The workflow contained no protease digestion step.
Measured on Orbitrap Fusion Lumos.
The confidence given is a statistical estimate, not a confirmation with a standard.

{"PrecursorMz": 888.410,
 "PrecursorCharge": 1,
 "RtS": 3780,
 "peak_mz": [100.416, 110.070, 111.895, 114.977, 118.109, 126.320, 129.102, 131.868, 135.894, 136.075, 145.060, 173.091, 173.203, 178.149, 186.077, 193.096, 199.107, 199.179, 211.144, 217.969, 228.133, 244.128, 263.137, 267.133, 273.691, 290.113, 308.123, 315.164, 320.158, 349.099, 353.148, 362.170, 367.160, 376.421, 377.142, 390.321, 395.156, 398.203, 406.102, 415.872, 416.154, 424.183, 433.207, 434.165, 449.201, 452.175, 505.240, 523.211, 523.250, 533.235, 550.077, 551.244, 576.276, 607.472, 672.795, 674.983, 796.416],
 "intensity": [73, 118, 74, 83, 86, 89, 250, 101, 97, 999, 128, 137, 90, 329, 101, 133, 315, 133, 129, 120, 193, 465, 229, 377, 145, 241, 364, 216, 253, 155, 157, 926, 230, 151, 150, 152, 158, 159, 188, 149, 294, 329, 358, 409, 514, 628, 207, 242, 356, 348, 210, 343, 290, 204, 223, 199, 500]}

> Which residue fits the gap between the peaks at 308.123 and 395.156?
The separation is 87.033, consistent with serine (S) at residue mass 87.032.

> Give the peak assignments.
[(267.13, "y2 +TF"), (145.06, "b2 +SG"), (308.12, "b3 +Y"), (395.16, "b4 +S"), (452.18, "b5 +G"), (551.24, "b6 +V"), (320.16, "y3-H2O"), (377.14, "b4-H2O"), (434.17, "b5-H2O"), (533.24, "b6-H2O"), (367.16, "a4"), (424.18, "a5"), (523.25, "a6"), (228.13, "internal GVA"), (244.13, "internal SGV"), (315.16, "internal SGVA"), (136.08, "imm Y")]

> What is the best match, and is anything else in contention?
* SGYSGVATF | 99%

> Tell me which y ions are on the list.
y2.